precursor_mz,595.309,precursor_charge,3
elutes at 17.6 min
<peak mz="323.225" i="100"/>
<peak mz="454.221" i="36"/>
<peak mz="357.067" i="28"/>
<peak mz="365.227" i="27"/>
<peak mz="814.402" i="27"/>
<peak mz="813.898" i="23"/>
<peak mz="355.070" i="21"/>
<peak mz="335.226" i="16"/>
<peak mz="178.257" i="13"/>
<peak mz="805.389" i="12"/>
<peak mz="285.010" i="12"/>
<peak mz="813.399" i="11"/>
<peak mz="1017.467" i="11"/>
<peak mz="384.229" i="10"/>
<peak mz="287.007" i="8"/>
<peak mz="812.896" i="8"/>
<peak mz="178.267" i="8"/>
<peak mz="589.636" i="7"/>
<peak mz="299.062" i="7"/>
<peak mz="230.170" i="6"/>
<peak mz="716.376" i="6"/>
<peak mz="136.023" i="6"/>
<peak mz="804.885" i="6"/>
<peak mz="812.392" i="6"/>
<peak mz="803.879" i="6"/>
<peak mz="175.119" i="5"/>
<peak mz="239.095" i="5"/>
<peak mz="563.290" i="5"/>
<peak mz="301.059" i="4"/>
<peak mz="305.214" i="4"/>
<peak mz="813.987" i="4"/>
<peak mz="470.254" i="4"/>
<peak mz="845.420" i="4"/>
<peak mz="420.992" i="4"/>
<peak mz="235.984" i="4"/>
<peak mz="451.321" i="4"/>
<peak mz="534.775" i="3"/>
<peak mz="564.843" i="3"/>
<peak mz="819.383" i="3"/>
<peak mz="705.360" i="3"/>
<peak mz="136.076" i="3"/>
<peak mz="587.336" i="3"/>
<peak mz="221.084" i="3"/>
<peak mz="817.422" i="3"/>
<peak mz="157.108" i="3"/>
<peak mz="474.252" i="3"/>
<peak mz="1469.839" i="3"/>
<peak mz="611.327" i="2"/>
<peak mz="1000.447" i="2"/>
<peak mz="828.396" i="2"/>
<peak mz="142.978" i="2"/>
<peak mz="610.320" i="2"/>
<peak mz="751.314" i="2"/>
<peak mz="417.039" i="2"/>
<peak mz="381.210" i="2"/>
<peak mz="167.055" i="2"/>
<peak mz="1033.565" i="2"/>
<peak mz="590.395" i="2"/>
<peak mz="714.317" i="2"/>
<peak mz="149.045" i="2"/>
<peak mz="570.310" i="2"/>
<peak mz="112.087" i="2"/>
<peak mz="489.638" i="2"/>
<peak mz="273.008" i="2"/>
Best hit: RMSVIEEGDC[Carbamidomethyl]K[TMTpro]R - near certain
PTMs: carbamidomethylation on C10 and a TMTpro tag on K11
Bond coverage: 7 of 11
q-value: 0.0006
From protein: Glycogen phosphorylase, brain form (Pygb, Q8CI94)
Residues: 428-439
Ions assigned: 175.119 is y(1) +R | 384.229 is y(3)++ +C[Carbamidomethyl]K[TMTpro] | 470.254 is y(5)++ +GD | 534.775 is y(6)++ +E | 814.402 is y(11)++ | 474.252 is b(4) | 587.336 is b(5) +I | 716.376 is b(6) +E | 845.420 is b(7) +E | 1017.467 is b(9) +GD | 157.108 is y(1)-H2O | 590.395 is y(2)-NH3 | 570.310 is b(5)-NH3 | 828.396 is b(7)-NH3 | 1000.447 is b(9)-NH3 | 817.422 is a(7) | 589.636 is prec-NH3+++ | 112.087 is imm(R-NH3) | 305.214 is intact tag

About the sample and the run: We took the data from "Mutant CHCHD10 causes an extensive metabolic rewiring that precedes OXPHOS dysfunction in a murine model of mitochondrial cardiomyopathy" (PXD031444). The material is from Mus musculus. The sample: material: heart. The digesting enzyme was trypsin. Mass spectrometer: Orbitrap Fusion Lumos. Fragmentation method: HCD.